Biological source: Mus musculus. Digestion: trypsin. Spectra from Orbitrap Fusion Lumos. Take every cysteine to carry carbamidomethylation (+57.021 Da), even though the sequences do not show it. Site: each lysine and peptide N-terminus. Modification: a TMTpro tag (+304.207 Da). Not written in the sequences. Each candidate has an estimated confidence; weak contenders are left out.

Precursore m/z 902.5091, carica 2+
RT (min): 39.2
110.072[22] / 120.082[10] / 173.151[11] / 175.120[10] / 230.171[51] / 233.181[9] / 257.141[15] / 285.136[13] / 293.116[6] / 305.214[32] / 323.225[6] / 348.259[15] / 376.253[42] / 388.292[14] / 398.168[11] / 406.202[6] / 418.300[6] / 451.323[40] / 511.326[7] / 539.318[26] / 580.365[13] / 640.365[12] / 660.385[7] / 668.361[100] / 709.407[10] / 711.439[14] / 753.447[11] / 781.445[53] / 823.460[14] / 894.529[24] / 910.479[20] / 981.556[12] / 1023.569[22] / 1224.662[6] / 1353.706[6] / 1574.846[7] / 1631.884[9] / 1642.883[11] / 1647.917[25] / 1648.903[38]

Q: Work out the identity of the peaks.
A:
  451.323 y1
  580.365 y2
  709.407 y3
  823.460 y4
  910.479 y5
  1023.569 y6
  376.253 b1
  539.318 b2
  668.361 b3
  781.445 b4
  894.529 b5
  981.556 b6
  1224.662 b8
  1353.706 b9
  348.259 a1
  511.326 a2
  640.365 a3
  753.447 a4
  293.116 internal YE
  406.202 internal YEI
  305.214 whole tag

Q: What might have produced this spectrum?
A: AYEILSNEEK
Estimated probability: 99%